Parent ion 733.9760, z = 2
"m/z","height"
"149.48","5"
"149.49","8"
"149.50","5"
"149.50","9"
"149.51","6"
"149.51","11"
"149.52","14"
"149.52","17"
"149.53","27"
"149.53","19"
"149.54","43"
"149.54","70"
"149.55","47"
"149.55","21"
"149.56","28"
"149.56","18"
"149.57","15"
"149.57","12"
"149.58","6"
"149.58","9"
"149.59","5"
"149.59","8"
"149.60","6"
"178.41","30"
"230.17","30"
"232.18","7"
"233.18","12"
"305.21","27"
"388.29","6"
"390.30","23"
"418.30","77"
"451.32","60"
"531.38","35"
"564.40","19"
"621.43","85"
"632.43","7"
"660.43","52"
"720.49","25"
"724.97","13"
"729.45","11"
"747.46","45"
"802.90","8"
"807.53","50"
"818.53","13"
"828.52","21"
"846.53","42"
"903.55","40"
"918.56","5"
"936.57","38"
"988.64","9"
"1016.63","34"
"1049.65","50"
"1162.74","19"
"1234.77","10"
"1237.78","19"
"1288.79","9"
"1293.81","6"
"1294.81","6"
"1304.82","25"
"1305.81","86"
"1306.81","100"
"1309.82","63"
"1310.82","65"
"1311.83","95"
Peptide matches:
1. [TMTpro]-LLESVGLK[TMTpro] [almost certain, 99%]
Modifications: a TMTpro tag on the N-terminus and a TMTpro tag on K8
Monoisotopic mass: 1465.9365 Da
Intensity explained: 44%
Bonds covered: 7 of 7
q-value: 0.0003
Protein match: Kynurenine--oxoglutarate transaminase 3 (KYAT3, Q6YP21)
Protein positions: 356-363
Organism: Homo sapiens
Order not fixed by the main ion series: none
Assignments: 305.21 cleaved tag; 390.30 a1; 418.30 b1; 451.32 y1; 531.38 b2; 564.40 y2; 621.43 y3; 632.43 a3; 660.43 b3; 720.49 y4; 724.97 prec-18(2+); 729.45 b4-18; 747.46 b4; 807.53 y5; 818.53 a5; 828.52 b5-18; 846.53 b5; 903.55 b6; 918.56 y6-18; 936.57 y6; 988.64 a7; 1016.63 b7; 1049.65 y7

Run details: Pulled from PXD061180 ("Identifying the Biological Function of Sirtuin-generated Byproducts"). Origin (species): Homo sapiens. Experimental condition: strain: HCT116; material: cell lysate; extract: soluble fraction after 48-58 °C heat gradient; multiplexed treatments: water control, O-acetyl-ADP-ribose, ADP-ribose, nicotinamide, NAD, AMP (1 mM each). Proteolysis: trypsin. Instrument: Orbitrap Fusion Lumos (fragmentation by HCD).